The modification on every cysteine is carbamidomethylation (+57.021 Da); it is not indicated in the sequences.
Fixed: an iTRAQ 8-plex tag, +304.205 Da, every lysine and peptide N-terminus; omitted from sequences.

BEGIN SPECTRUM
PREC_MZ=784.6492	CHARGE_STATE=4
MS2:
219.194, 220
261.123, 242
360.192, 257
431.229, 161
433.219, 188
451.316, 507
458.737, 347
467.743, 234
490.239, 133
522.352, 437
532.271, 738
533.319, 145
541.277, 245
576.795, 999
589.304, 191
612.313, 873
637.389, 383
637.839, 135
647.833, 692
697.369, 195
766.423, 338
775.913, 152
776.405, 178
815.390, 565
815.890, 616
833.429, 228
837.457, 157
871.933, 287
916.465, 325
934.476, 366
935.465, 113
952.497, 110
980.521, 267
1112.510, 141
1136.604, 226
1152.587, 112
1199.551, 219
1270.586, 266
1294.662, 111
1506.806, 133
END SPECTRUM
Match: AEAEGATFAAAVLPYVASCN(deam)AEDAK
Match probability: 98%
Chemical formula: C123[13C]14H215N33[15N]2O46S | Share of listed intensity explained: 52% | Cleavages seen: 15 of 24 | Protein: Iron starvation induced protein (ISIP2A, B7FYL2) | Protein positions: 404-428 | Protein's organism: Phaeodactylum tricornutum | Measured neutral mass: 3134.568 Da | Order not fixed by the main ion series: A1-A6, F8-A9, P14-V16
Annotation: y1+ 451.316, y2+ 522.352, y3+ 637.389, y4+ 766.423, y5+ 837.457, y6+ 952.497, y7+ 1112.510, y8+ 1199.551, y9+ 1270.586, y12++ 815.390, y13++ 871.933, b6+ 833.429, b7+ 934.476, b9+ 1152.587, b11+ 1294.662, b13+ 1506.806, y6-NH3+ 935.465, y6-H2O++ 467.743, b7-H2O+ 916.465, internal PY 261.123, internal PYV 360.192, internal PYVA 431.229, y12++ iso1 815.890

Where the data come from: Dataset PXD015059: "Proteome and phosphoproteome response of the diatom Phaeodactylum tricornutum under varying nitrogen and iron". Taxonomy: Phaeodactylum tricornutum. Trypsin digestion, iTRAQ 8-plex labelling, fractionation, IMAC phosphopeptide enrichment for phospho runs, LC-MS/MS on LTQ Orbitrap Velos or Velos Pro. Recorded for this sample: material: cells. Protein cleavage by trypsin. Measurements were performed with LTQ Orbitrap Velos as the instrument.